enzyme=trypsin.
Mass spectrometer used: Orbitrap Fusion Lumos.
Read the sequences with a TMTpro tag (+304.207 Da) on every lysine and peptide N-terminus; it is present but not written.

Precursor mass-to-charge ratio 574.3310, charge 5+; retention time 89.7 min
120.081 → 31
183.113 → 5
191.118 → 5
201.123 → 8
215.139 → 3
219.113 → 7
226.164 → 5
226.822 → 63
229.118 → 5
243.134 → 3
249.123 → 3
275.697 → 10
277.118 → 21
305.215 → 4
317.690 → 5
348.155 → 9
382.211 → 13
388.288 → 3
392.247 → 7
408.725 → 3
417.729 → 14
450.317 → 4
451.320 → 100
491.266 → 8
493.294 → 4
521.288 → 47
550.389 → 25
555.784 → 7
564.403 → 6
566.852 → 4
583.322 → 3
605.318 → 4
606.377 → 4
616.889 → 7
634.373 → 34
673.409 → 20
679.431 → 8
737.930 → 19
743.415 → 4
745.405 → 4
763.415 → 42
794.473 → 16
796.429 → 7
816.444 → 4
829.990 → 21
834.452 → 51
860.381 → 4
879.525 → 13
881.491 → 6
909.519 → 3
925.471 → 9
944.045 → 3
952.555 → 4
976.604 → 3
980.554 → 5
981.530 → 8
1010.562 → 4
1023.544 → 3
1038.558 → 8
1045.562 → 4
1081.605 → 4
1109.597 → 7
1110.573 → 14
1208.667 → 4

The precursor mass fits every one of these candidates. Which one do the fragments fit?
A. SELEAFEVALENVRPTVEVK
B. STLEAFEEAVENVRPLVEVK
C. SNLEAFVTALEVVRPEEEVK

A
Matched b and y ions per candidate: 21 for A, 9 for B and 6 for C.

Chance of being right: 90%
Annotation:
y1+	451.320
y1++	226.164
y2+	550.389
y2++	275.697
y3+	679.431
y6+	976.604
y7++	566.852
y9++	673.409
y10++	737.930
y11++	794.473
y12++	829.990
y13++	879.525
y14++	944.045
b1+	392.247
b2+	521.288
b3+	634.373
b4+	763.415
b5+	834.452
b6+	981.530
b7+	1110.573
b16++	1045.562
b5-H2O+	816.444
a2+	493.294
a3+	606.377
internal TV-H2O	183.113
internal AF-CO	191.118
internal TV	201.123
internal EL-CO	215.139
internal AF	219.113
internal EV	229.118
internal EL	243.134
internal FE-CO	249.123
internal FE	277.118
internal EAF	348.155
imm(F)	120.081
cleaved tag	305.215